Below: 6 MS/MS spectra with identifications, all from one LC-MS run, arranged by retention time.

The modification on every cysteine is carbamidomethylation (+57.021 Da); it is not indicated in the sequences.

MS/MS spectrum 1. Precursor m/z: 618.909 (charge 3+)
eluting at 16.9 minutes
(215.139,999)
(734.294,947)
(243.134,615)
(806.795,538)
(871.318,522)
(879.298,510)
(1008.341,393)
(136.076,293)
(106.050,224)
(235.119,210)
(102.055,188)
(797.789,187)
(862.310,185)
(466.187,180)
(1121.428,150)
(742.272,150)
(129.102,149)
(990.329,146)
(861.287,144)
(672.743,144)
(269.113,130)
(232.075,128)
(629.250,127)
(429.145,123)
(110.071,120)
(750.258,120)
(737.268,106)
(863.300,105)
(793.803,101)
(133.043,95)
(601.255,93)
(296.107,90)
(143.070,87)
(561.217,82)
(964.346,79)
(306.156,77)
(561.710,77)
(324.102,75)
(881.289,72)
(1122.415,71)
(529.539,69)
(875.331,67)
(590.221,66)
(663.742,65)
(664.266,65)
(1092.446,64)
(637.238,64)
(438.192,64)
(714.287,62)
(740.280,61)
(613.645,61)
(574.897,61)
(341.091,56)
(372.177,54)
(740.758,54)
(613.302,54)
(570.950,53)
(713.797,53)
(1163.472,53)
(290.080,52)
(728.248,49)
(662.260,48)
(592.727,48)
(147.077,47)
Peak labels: 106.050: y1, 269.113: y2, 429.145: y3, 637.238: y5, 734.294: y6, 964.346: y8, 1092.446: y9, 1163.472: y10, 662.260: y11(2+), 742.272: y12(2+), 806.795: y13(2+), 871.318: y14(2+), 243.134: b2, 372.177: b3, 1121.428: b9, 561.217: b9(2+), 713.797: b12(2+), 793.803: b13(2+), 875.331: b14(2+), 797.789: y13-18(2+), 862.310: y14-18(2+), 215.139: a2, 232.075: int CA, 235.119: int PH, 290.080: int EC, 296.107: int CY-28, 306.156: int PHA, 324.102: int CY, 466.187: int PHAC, 629.250: int PHACY, 102.055: imm E, 110.071: imm H, 133.043: imm C(cam), 136.076: imm Y
Hits:
- LEECCAKDDPHACYS [near certain, 99%]
Modified residues: only the fixed ones

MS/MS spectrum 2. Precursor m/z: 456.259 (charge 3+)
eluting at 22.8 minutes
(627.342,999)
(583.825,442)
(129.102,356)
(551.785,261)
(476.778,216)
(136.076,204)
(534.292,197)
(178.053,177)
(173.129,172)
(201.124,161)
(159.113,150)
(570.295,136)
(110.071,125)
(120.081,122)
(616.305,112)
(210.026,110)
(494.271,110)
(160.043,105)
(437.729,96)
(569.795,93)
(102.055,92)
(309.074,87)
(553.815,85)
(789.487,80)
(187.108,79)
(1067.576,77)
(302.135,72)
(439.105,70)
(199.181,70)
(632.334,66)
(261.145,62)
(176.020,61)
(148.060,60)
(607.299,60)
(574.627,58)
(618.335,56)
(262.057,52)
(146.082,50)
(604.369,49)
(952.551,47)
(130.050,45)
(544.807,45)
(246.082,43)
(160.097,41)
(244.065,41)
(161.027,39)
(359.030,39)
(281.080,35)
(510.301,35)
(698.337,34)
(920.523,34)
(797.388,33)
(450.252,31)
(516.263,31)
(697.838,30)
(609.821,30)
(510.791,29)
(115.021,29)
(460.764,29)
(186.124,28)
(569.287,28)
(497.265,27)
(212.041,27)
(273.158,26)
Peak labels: 148.060: y1, 261.145: y2, 604.369: y5, 789.487: y7, 952.551: y8, 476.778: y8(2+), 1067.576: y9, 534.292: y9(2+), 583.825: y10(2+), 627.342: y11(2+), 201.124: b2, 553.815: b10(2+), 130.050: y1-18, 618.335: y11-18(2+), 544.807: b10-18(2+), 173.129: a2, 450.252: parent-18(3+), 159.113: int SV-28, 186.124: int GK, 187.108: int SV, 302.135: int SVD, 102.055: imm E, 136.076: imm Y
Hits:
- LSVDYGKKSKLE [near certain, 99%]
Modified residues: none

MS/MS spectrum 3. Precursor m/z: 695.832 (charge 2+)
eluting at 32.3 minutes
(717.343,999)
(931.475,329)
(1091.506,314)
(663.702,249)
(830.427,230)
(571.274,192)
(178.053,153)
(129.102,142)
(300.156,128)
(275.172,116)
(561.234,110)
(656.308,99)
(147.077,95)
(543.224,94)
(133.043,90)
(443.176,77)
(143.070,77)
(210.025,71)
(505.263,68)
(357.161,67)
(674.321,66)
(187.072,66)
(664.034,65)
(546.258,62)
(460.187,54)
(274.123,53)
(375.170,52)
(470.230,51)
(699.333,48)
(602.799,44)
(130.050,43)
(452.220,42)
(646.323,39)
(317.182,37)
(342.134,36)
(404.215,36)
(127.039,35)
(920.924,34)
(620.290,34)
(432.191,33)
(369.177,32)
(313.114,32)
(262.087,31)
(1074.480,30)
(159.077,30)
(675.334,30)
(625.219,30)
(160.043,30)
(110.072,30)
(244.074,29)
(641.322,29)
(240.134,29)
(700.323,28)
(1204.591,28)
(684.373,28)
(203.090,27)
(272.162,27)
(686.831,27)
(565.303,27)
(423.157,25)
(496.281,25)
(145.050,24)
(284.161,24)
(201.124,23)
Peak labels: 147.077: y1, 275.172: y2, 404.215: y3, 505.263: y4, 620.290: y5, 717.343: y6, 830.427: y7, 931.475: y8, 1091.506: y9, 546.258: y9(2+), 1204.591: y10, 602.799: y10(2+), 187.072: b2, 300.156: b3, 460.187: b4, 561.234: b5, 674.321: b6, 130.050: y1-17, 699.333: y6-18, 700.323: y6-17, 1074.480: y9-17, 543.224: b5-18, 656.308: b6-18, 159.077: a2, 272.162: a3, 432.191: a4, 646.323: a6, 686.831: parent-18(2+), 244.074: int CT-18, 262.087: int CT, 274.123: int IC, 357.161: int ICT-18, 375.170: int ICT, 443.176: int PDTE, 571.274: int PDTEK, 133.043: imm C(cam)
Hits:
- ADICTLPDTEKQ [near certain, 99%]
Modified residues: only the fixed ones

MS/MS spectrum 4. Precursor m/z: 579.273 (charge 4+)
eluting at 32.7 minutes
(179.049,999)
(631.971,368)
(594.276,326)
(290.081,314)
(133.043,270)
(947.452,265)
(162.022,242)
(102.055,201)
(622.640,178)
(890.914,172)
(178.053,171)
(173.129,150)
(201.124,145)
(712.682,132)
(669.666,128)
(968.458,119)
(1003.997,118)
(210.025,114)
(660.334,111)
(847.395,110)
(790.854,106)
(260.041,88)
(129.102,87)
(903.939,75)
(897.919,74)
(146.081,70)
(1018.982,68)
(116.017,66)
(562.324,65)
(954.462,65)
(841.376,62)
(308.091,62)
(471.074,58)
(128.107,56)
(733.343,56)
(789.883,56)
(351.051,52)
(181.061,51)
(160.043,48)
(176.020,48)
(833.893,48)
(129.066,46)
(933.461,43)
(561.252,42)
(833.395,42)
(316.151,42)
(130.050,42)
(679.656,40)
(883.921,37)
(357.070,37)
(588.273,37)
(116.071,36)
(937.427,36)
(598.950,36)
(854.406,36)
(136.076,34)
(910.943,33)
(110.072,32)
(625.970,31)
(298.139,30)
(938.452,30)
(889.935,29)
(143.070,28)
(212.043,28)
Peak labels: 179.049: y1, 308.091: y2, 201.124: b2, 316.151: b3, 833.395: b14(2+), 890.914: b15(2+), 594.276: b15(3+), 947.452: b16(2+), 631.971: b16(3+), 1003.997: b17(2+), 669.666: b17(3+), 712.682: b18(3+), 290.081: y2-18, 298.139: b3-18, 938.452: b16-18(2+), 173.129: a2, 102.055: imm E, 110.072: imm H, 133.043: imm C(cam), 833.893: b14(2+) iso1
Hits:
- VTDLTKVHKECCHGDLLEC [very likely, 90%]
Modified residues: only the fixed ones

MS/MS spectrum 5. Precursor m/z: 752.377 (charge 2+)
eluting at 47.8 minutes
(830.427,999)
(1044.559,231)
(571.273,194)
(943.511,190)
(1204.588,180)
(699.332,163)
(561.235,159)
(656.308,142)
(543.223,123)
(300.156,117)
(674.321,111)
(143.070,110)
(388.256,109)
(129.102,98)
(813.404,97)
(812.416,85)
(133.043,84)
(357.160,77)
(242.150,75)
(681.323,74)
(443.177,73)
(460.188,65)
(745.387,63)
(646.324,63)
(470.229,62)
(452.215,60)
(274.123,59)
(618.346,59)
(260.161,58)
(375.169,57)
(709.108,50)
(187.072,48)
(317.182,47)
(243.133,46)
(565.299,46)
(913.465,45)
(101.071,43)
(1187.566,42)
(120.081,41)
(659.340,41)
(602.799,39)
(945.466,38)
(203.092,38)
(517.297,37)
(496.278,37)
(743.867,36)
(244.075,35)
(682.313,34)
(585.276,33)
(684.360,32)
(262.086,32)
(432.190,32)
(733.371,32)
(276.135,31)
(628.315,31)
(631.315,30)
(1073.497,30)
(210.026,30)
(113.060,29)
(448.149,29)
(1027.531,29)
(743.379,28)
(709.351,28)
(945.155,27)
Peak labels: 260.161: y2, 388.256: y3, 517.297: y4, 618.346: y5, 733.371: y6, 830.427: y7, 943.511: y8, 1044.559: y9, 1204.588: y10, 602.799: y10(2+), 659.340: y11(2+), 187.072: b2, 300.156: b3, 460.188: b4, 561.235: b5, 674.321: b6, 242.150: y2-18, 243.133: y2-17, 812.416: y7-18, 813.404: y7-17, 1027.531: y9-17, 1187.566: y10-17, 543.223: b5-18, 656.308: b6-18, 432.190: a4, 646.324: a6, 244.075: int CT-18, 262.086: int CT, 274.123: int IC, 357.160: int ICT-18, 375.169: int ICT, 443.177: int PDTE, 571.273: int PDTEK, 699.332: int PDTEKQ, 101.071: imm Q, 133.043: imm C(cam)
Hits:
- ADICTLPDTEKQI [near certain, 99%]
Modified residues: only the fixed ones

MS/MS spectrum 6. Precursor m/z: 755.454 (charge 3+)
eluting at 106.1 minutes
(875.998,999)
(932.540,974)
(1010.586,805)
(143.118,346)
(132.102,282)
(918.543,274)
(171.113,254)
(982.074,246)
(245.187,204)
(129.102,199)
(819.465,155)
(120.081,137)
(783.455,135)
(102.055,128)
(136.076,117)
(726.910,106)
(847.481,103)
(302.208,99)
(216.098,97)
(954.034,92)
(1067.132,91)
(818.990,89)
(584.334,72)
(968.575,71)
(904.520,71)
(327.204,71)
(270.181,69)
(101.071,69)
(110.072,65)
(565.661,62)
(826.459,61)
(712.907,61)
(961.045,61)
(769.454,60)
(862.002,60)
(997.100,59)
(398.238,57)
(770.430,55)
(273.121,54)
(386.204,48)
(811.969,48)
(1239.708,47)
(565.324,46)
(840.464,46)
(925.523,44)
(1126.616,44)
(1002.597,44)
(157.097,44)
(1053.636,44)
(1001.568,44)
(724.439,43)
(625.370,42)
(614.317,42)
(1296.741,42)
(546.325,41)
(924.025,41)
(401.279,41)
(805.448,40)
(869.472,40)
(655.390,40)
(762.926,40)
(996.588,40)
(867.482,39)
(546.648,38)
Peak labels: 132.102: y1, 245.187: y2, 302.208: y3, 401.279: y4, 216.098: b2, 273.121: b3, 386.204: b4, 614.317: b6, 1126.616: b10, 1239.708: b11, 1296.741: b12, 726.910: b14(2+), 783.455: b15(2+), 847.481: b17(2+), 875.998: b18(2+), 932.540: b19(2+), 982.074: b20(2+), 1010.586: b21(2+), 1067.132: b22(2+), 867.482: b18-17(2+), 924.025: b19-17(2+), 1001.568: b21-18(2+), 129.102: int GV-28, 143.118: int GL-28, 157.097: int GV, 171.113: int GL, 270.181: int VLG, 327.204: int VLGG, 101.071: imm Q, 102.055: imm E
Hits:
- SQGLLDRKEVLGGVIAGGLVGLI [near certain, 99%]
Modified residues: none

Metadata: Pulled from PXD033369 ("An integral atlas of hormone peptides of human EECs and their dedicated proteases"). The sample under study is from Homo sapiens. Experimental condition: genotype: wild type. The peptides were measured without protease digestion. Recorded on Orbitrap Exploris 480.